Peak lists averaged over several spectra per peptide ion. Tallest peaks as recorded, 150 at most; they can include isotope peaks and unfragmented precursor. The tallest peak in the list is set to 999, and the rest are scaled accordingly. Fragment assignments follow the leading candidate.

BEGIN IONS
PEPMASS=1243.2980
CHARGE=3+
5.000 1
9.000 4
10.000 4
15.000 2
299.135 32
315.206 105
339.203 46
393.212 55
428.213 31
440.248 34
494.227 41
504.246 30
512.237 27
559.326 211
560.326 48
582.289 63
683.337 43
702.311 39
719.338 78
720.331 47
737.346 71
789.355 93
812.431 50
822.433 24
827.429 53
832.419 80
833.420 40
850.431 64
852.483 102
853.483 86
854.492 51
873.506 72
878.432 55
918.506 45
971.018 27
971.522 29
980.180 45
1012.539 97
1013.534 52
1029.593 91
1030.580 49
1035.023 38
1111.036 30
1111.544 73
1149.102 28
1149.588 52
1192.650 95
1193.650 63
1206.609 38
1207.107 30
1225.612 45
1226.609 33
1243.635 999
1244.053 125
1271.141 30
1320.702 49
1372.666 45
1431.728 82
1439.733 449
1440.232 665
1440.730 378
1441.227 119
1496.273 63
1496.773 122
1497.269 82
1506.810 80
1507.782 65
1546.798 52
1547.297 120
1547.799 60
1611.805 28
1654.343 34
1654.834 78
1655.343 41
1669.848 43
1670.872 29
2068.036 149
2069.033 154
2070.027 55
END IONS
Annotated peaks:
  315.206 y3+ +PAK
  559.326 y5+ +PF
  873.506 y7+ +WK
  1029.593 y9+ +GV
  1192.650 y10+ +Y
  1320.702 y11+ +Q
  1506.810 y12+ +W
  1669.848 y13+ +Y
  2068.036 y17+
  1149.102 y19++ +TK
  1206.609 y20++ +D
  1439.733 y24++
  1496.273 y25++ +L
  1546.798 y26++ +T
  1654.343 y28++ +SQ
  737.346 b7+
  850.431 b8+ +L
  1431.728 b13+
  1111.544 b20++
  719.338 b7-H2O+
  720.331 b7-NH3+
  832.419 b8-H2O+
  822.433 b15-NH3++
  339.203 int. PLQ
  440.248 int. QTLP
  582.289 int. PLQQD
  683.337 int. PLQQDT
  560.326 y5+ 13C
  833.420 b8-H2O+ 13C
  1030.580 y9+ 13C
  1149.588 y19++ 13C
  1193.650 y10+ 13C
  1207.107 y20++ 13C
  1440.232 y24++ 13C
  1440.730 y24++ 13C2
  1441.227 y24++ 13C3
  1496.773 y25++ 13C
  1497.269 y25++ 13C2
  1547.297 y26++ 13C
  1547.799 y26++ 13C2
  1654.834 y28++ 13C
  1655.343 y28++ 13C2
  1670.872 y13+ 13C
  2069.033 y17+ 13C
  2070.027 y17+ 13C2
Ranked matches:
#1 LSGYSQTLPLQQDTKPTEAYWQYGVWKPFPAK (prob. 90%)
Mods: none; Elemental formula: C176H255N41O49; Calculated mass: 3726.8722 Da; Intensity explained: 64%

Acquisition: The sample derives from Escherichia coli. MS/MS fragmentation: HCD.